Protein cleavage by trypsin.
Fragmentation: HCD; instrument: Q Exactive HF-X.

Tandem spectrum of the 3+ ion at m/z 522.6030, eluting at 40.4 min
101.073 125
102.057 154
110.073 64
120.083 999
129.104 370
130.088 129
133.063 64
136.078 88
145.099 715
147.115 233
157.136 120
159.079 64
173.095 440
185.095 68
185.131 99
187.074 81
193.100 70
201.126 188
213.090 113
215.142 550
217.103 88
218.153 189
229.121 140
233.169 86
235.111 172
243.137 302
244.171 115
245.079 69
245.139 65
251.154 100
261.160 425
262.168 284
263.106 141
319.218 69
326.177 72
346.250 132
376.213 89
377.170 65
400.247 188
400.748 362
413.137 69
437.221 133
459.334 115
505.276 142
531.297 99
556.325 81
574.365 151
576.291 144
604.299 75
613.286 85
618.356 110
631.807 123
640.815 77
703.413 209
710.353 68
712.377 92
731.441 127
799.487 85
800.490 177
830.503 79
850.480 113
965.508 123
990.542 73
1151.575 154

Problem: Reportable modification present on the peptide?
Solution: Negative.

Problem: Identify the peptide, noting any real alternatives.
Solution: TALEGEDFEDIKAK (confidence 99%)

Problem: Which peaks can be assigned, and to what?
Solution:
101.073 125 unassigned
102.057 154 imm E
110.073 64 unassigned
120.083 999 imm F
129.104 370 y1-H2O
130.088 129 y1-NH3
133.063 64 unassigned
136.078 88 unassigned
145.099 715 a2
147.115 233 y1
157.136 120 unassigned
159.079 64 unassigned
173.095 440 b2
185.095 68 unassigned
185.131 99 unassigned
187.074 81 unassigned
193.100 70 unassigned
201.126 188 y2-NH3
213.090 113 unassigned
215.142 550 unassigned
217.103 88 unassigned
218.153 189 y2
229.121 140 unassigned
233.169 86 unassigned
235.111 172 unassigned
243.137 302 unassigned
244.171 115 unassigned
245.079 69 unassigned
245.139 65 unassigned
251.154 100 unassigned
261.160 425 unassigned
262.168 284 unassigned
263.106 141 unassigned
319.218 69 unassigned
326.177 72 unassigned
346.250 132 y3
376.213 89 unassigned
377.170 65 unassigned
400.247 188 unassigned
400.748 362 unassigned
413.137 69 unassigned
437.221 133 unassigned
459.334 115 y4
505.276 142 unassigned
531.297 99 unassigned
556.325 81 unassigned
574.365 151 y5
576.291 144 y10²⁺
604.299 75 unassigned
613.286 85 unassigned
618.356 110 unassigned
631.807 123 y11-H2O²⁺
640.815 77 y11²⁺
703.413 209 y6
710.353 68 b13²⁺
712.377 92 unassigned
731.441 127 unassigned
799.487 85 unassigned
800.490 177 unassigned
830.503 79 unassigned
850.480 113 y7
965.508 123 y8
990.542 73 unassigned
1151.575 154 y10
Probably co-isolated: FDENAC[Carbamidomethyl]VIIKDDK, charge 3, m/z 522.93; its peaks: b2 263.106, y3 377.170, y5 618.356, y6 731.441, y8 990.542